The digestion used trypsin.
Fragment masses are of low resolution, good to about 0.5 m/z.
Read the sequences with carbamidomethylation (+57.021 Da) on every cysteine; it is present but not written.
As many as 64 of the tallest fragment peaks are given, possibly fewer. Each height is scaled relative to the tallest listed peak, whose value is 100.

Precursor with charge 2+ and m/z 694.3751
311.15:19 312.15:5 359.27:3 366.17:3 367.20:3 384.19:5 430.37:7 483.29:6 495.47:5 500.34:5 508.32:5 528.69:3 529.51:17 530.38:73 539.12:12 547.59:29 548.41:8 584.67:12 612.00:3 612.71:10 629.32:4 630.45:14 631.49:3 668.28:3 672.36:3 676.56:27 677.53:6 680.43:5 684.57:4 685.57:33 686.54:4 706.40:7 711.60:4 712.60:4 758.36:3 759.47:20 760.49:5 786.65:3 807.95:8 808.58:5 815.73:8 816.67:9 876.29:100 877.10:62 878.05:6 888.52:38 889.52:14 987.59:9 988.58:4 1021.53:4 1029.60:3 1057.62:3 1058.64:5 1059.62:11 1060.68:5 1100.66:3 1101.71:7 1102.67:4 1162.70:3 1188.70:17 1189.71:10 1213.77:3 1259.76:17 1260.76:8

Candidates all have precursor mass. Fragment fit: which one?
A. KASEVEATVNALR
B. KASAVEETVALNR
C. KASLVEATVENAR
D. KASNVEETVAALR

Final answer: D, KASNVEETVAALR. Matching the b and y ions to the spectrum gives 9 for A, 6 for B, 8 for C and 16 for D.

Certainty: high, 99%
What each peak is:
359.27,y3
384.19,b4-NH3
430.37,y4
483.29,b5-NH3
500.34,b5
529.51,y5
629.32,b6
630.45,y6
631.49,y6 M+1
685.57,p-H2O++
758.36,b7
759.47,y7
760.49,y7 M+1
888.52,y8
889.52,y8 M+1
987.59,y9
988.58,y9 M+1
1029.60,b10
1100.66,b11
1101.71,y10
1102.67,y10 M+1
1188.70,y11
1189.71,y11 M+1
1213.77,b12
1259.76,y12
1260.76,y12 M+1